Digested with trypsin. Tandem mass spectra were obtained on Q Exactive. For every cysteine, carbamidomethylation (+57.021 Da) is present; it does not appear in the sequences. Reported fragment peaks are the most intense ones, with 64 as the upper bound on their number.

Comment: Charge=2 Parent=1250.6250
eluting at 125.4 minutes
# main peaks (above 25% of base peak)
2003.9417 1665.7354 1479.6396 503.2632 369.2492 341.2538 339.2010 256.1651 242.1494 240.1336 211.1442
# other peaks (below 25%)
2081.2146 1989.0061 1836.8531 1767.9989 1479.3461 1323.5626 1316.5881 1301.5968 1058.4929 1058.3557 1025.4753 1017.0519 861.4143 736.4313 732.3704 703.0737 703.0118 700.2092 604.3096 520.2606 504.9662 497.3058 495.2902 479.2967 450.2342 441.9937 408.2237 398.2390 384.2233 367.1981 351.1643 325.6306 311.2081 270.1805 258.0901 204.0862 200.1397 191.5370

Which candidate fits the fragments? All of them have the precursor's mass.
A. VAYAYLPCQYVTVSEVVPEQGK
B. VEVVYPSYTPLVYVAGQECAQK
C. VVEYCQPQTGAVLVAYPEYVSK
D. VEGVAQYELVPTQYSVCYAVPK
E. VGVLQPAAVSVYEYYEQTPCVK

Choice E, VGVLQPAAVSVYEYYEQTPCVK.

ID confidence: almost certain, 99%
Fragment annotation: 240.13: int PAA | 242.15: int LQ | 256.17: b3 | 258.09: int PC | 270.18: int GVL | 339.20: int LQP | 341.25: a4 | 369.25: b4 | 398.24: int GVLQ | 479.30: b5-H2O | 497.31: b5 | 503.26: y4 | 604.31: y5 | 732.37: y6 | 736.43: b8 | 861.41: y7 | 1316.59: y10 | 1479.64: y11 | 1665.74: y13 | 2003.94: y17